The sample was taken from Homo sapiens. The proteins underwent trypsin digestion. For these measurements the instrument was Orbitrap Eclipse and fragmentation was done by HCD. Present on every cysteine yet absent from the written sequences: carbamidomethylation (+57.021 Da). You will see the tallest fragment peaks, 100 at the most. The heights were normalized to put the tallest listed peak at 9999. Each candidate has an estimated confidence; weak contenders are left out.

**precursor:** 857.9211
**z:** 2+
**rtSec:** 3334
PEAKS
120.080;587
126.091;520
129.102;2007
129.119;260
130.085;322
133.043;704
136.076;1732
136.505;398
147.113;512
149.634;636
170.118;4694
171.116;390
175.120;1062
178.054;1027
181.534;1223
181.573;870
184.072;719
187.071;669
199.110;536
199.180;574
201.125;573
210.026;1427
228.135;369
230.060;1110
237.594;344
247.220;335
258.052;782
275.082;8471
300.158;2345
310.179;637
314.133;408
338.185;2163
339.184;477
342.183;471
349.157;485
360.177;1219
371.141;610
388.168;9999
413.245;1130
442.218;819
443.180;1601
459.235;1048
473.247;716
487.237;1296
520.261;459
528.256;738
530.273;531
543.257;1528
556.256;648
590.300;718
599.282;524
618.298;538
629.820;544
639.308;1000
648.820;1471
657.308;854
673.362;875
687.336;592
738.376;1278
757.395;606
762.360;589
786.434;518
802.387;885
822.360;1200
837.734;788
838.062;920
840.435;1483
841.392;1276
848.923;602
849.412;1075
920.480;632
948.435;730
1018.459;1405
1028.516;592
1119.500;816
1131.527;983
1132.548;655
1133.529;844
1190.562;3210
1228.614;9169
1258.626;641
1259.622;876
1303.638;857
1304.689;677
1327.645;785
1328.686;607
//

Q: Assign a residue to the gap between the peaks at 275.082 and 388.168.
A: A difference of 113.086 is observed; it matches leucine or isoleucine (L/I), residue mass 113.084.

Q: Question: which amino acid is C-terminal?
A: That is lysine (K).

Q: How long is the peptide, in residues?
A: It contains 14 residues.

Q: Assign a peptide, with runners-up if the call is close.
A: CNLVPTDEITVYYK
ID confidence: 0.99
Could also be: none in contention

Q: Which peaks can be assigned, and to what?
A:
y1: 147.113
y2: 310.179
y3: 473.247
y5: 673.362
y6: 786.434
y10: 1228.614
b2: 275.082
b3: 388.168
b4: 487.237
y1-H2O: 129.102
y1-NH3: 130.085
b2-NH3: 258.052
b3-NH3: 371.141
a1: 133.043
a3: 360.177
prec-H2O++: 848.923
prec-NH3++: 849.412
internal PTDE: 443.180
immonium Y: 136.076

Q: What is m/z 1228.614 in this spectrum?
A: At m/z 1228.614 the ion is y10, which denotes the last 10 residues (PTDEITVYYK), charge 1+.

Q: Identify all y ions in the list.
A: y1, y2, y3, y5, y6 and y10.

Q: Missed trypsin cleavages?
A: Missed cleavages: none.